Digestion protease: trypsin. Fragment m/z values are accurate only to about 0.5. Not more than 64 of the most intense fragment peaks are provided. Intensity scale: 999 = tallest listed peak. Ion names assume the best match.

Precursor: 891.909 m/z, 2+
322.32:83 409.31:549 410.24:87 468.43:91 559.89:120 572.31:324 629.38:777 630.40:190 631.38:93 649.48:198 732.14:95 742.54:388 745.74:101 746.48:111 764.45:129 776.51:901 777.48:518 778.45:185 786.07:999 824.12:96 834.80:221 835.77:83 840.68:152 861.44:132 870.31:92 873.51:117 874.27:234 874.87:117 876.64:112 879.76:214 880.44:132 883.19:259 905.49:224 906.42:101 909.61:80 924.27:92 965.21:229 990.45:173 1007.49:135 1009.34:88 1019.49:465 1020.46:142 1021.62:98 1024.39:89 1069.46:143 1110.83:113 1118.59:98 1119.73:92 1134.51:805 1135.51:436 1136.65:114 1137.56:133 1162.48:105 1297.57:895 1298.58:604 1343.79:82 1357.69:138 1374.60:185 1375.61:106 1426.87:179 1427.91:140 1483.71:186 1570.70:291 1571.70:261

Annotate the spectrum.
mz,ion
322.32,y(2)+
409.31,y(3)+
410.24,y(3)+ M+1
572.31,y(4)+
629.38,y(5)+
630.40,y(5)+ M+1
649.48,b(5)+ or y(10)++
742.54,y(11)++
746.48,b(6)-H2O+
764.45,b(6)+
776.51,y(6)+
777.48,y(6)+ M+1
786.07,y(12)++
861.44,b(7)-NH3+
883.19,parent-H2O++
905.49,y(7)+
906.42,y(7)+ M+1
990.45,b(8)-NH3+
1007.49,b(8)+
1019.49,y(8)+
1020.46,y(8)+ M+1
1134.51,y(9)+
1135.51,y(9)+ M+1
1137.56,b(9)-NH3+
1297.57,y(10)+
1298.58,y(10)+ M+1
1357.69,b(11)-NH3+
1374.60,b(11)+
1375.61,b(11)+ M+1
1483.71,y(11)+
1570.70,y(12)+
1571.70,y(12)+ M+1

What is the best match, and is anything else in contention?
{"LVSWYDNEFGYSFR": "99%"}

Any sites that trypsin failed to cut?
None.

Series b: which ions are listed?
b6, b8 and b11.

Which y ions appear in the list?
y2, y3, y4, y5, y6, y7, y8, y9, y10, y11 and y12.

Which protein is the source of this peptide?
Glyceraldehyde-3-phosphate dehydrogenase (CGI_10010974, K1Q350), residues 308 to 321; number of other genes with the same peptide: 10.